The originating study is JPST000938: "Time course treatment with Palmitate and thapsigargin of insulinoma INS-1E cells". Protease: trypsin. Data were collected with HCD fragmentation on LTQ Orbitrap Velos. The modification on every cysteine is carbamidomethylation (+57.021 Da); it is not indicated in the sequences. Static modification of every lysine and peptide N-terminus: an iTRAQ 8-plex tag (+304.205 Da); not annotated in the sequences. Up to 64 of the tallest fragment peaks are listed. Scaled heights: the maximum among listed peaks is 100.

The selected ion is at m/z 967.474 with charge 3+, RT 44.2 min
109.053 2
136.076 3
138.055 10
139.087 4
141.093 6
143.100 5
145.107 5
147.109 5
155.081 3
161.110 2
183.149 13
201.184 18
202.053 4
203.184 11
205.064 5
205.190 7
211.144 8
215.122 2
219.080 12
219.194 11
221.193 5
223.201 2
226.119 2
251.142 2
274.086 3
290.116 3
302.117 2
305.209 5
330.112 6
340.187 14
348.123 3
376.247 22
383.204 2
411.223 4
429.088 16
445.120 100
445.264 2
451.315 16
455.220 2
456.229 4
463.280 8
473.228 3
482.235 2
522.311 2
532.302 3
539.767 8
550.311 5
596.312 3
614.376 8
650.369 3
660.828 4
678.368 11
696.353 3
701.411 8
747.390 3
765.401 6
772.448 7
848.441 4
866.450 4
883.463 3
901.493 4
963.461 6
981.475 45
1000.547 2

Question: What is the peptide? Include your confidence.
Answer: ASSQSTDPLEAM[Oxidation]AM[Oxidation]GSVEASYK
Estimated confidence: 99%

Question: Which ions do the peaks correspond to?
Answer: 136.076 is Y immonium, 290.116 is int. AM[Oxidation]A, 305.209 is cleaved tag, 330.112 is int. EAM[Oxidation]-H2O, 340.187 is int. PLE, 348.123 is int. EAM[Oxidation], 376.247 is b1, 411.223 is int. PLEA, 445.264 is b2-H2O, 451.315 is y1, 463.280 is b2, 522.311 is a3, 532.302 is b3-H2O, 550.311 is b3, 614.376 is y2, 650.369 is a4, 678.368 is b4, 701.411 is y3, 747.390 is b5-H2O, 765.401 is b5, 772.448 is y4, 848.441 is b6-H2O, 866.450 is b6, 901.493 is y5, 963.461 is b7-H2O, 981.475 is b7, 1000.547 is y6

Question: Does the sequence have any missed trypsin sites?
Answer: The peptide contains none.